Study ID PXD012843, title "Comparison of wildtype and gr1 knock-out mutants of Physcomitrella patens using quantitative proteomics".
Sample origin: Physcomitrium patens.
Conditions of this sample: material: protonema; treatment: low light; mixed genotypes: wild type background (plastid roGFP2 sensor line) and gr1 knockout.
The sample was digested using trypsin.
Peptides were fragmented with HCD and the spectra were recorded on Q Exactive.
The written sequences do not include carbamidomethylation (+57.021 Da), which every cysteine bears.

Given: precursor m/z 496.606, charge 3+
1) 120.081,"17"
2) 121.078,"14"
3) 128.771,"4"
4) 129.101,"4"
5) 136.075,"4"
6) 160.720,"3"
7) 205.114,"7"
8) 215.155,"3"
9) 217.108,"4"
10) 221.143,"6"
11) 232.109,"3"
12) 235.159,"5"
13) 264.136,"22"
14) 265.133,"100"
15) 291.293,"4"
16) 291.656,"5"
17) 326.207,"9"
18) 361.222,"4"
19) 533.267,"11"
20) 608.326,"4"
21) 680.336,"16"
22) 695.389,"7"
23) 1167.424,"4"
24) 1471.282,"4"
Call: CVKPPIIFGDVSR
Probability correct: 90%
Molecular formula: C67H110N18O18S
Calculated mass: 1486.7966 Da
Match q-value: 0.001
Neutral mass: 1486.796 Da
Annotated peaks: F immonium at 120.081, a2+ at 232.109, b5++ at 291.656, y3+ at 361.222, y5+ at 533.267, y6+ at 680.336, b6+ at 695.389